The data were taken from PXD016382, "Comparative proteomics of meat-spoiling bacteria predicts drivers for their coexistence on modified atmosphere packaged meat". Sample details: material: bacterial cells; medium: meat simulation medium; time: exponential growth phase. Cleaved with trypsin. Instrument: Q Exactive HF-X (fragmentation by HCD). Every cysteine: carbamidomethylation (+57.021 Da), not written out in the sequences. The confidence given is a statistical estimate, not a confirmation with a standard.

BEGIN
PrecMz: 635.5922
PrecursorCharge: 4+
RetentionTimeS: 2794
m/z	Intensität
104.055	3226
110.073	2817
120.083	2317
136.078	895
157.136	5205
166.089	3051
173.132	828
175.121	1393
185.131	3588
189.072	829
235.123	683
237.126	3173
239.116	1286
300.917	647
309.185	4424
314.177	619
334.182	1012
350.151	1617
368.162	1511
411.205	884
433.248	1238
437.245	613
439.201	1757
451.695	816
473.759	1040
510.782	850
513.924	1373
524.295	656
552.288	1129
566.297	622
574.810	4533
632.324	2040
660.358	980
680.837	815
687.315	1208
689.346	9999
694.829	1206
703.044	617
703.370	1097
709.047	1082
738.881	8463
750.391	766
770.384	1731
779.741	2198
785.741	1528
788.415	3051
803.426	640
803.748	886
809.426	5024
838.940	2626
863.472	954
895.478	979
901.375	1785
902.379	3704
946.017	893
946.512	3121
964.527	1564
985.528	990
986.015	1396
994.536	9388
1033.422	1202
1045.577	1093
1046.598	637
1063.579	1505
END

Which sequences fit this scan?
LAETHPTLTVVNDQFGRPTWTR (high)

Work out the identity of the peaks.
175.12	y1
660.36	y5
437.25	y7++
510.78	y8++
574.81	y9++
632.32	y10++
689.35	y11++
738.88	y12++
788.42	y13++
838.94	y14++
895.48	y15++
946.02	y16++
994.54	y17++
709.05	y18+++
785.74	y20+++
809.43	y21+++
185.13	b2
314.18	b3
552.29	b5
750.39	b7
863.47	b8
964.53	b9
1063.58	b10
566.30	y9-NH3++
680.84	y11-NH3++
985.53	y17-H2O++
986.02	y17-NH3++
946.51	b9-H2O
473.76	b9-H2O++
1045.58	b10-H2O
157.14	a2
235.12	int. HP
239.12	int. TH
350.15	int. ETH-H2O
368.16	int. ETH
439.20	int. AETH
110.07	imm H
120.08	imm F